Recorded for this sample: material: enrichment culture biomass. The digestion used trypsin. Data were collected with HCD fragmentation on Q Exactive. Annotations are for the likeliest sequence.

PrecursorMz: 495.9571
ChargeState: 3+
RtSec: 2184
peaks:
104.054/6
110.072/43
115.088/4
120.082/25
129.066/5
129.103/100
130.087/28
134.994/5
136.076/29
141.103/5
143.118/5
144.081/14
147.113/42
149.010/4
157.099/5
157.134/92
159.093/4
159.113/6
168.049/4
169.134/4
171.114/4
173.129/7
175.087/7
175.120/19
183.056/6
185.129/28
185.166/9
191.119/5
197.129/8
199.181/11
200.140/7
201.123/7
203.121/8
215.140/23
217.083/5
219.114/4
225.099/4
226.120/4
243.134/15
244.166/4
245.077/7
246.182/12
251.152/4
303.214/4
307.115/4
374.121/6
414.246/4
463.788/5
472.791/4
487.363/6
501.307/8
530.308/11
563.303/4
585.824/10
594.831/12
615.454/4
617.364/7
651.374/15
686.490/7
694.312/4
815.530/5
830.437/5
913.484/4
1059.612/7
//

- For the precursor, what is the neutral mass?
  1484.849 Da, found by subtracting 1.00728 from the m/z and multiplying the difference by 3.

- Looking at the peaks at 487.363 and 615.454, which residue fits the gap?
  The spacing of 128.091 matches lysine (K), whose residue mass is 128.095.

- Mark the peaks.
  {"y1 +K": 147.113, "y2 +V": 246.182, "y4 +KI": 487.363, "y5 +K": 615.454, "y6 +A": 686.490, "y7 +E": 815.530, "y8 2+ +E": 472.791, "y9 +D": 1059.612, "y9 2+": 530.308, "y10 2+ +E": 594.831, "y11 2+ +L": 651.374, "b2 +AL": 185.129, "y1-H2O": 129.103, "y1-NH3": 130.087, "y8-H2O 2+": 463.788, "y10-H2O 2+": 585.824, "a2": 157.134, "internal EDE": 374.121}

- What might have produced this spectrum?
  ALLEDEEAKKIVK - 99%

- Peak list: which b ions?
  b2.